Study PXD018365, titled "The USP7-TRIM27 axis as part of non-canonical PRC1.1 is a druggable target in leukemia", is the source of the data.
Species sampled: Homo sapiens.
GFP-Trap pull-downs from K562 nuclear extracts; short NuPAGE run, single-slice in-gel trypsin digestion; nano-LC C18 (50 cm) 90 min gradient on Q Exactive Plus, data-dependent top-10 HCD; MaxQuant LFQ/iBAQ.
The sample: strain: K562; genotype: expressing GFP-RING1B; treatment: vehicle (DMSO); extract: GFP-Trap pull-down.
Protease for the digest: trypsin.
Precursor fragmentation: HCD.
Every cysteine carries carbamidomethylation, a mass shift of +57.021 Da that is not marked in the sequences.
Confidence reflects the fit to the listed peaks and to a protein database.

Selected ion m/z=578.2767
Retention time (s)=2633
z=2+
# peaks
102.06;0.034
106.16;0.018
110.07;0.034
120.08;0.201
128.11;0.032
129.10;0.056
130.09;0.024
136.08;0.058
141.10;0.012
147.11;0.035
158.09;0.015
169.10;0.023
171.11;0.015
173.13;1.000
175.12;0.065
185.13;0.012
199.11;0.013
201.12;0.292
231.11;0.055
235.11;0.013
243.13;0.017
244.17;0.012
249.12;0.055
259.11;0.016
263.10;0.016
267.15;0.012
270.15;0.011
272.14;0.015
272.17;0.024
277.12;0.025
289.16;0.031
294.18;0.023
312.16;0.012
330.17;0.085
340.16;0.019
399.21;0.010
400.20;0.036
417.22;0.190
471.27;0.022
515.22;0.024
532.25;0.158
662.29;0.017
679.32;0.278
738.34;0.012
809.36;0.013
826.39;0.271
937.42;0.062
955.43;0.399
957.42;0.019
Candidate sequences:
1. SIEFFDQNR: 99%
Modified residues: none
Molecular formula: C51H74N14O17
Bond coverage: 7 of 8
From protein: Polycomb complex protein BMI-1 (BMI1, P35226)
Protein's organism: Homo sapiens
Specificity: one end was not made by the enzyme
Residues whose order the peaks leave open: S1-I2
Assigned peaks: {"a(2)": 173.13, "y(7)": 955.43, "b(2)": 201.12, "y(5)": 679.32, "y(6)": 826.39, "Imm-F": 120.08, "y(3)": 417.22, "y(4)": 532.25, "b(3)": 330.17, "y(1)": 175.12, "y(7)-H2O": 937.42, "internal-EF-CO": 249.12, "y(3)-NH3": 400.20, "Imm-E": 102.06, "y(2)": 289.16, "internal-EF": 277.12, "y(4)-NH3": 515.22, "y(5)++": 340.16, "internal-IE": 243.13, "y(5)-NH3": 662.29, "internal-FD": 263.10, "internal-EF-H2O": 259.11, "y(2)-NH3": 272.14, "y(1)-NH3": 158.09, "internal-FD-CO": 235.11, "y(6)-NH3": 809.36, "b(3)-H2O": 312.16, "y(3)-H2O": 399.21}